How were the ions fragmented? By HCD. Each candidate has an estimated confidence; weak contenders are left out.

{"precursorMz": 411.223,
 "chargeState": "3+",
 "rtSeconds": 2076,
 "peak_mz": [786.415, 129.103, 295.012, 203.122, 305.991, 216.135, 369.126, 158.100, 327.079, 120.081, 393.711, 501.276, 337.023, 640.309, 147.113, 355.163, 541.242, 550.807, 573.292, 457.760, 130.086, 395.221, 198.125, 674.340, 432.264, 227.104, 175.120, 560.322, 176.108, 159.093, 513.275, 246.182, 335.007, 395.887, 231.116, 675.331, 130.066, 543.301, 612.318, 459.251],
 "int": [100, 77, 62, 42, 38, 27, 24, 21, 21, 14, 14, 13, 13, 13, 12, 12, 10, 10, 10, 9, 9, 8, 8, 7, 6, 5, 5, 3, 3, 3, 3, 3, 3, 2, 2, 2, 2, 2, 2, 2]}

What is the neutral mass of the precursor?
The value is 1230.647 Da, the product of (m/z − 1.00728) and 3.

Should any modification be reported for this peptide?
None.

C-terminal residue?
K, lysine.

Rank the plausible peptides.
MVSKPEQWVK, probability 99%

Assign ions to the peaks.
- 129.103: y1-H2O
- 130.086: y1-NH3
- 147.113: y1
- 159.093: imm. W
- 203.122: a2
- 231.116: b2
- 246.182: y2
- 355.163: internal PEQ
- 393.711: y6++
- 432.264: y3
- 457.760: y7++
- 501.276: y8++
- 541.242: internal PEQW
- 543.301: b5
- 550.807: y9++
- 560.322: y4
- 640.309: internal PEQWV
- 786.415: y6

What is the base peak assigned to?
What appears at m/z 786.415 is y6, namely the last 6 residues (PEQWVK), charge 1+.

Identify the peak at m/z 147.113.
The identity of the m/z 147.113 peak is y1: the last residue (K), charge 1+.

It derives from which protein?
Ribulose-phosphate 3-epimerase (RPE, Q96AT9), residues 72 to 81 (shared; other genes: 1).

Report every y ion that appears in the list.
y1, y2, y3, y4, y6, y7, y8 and y9.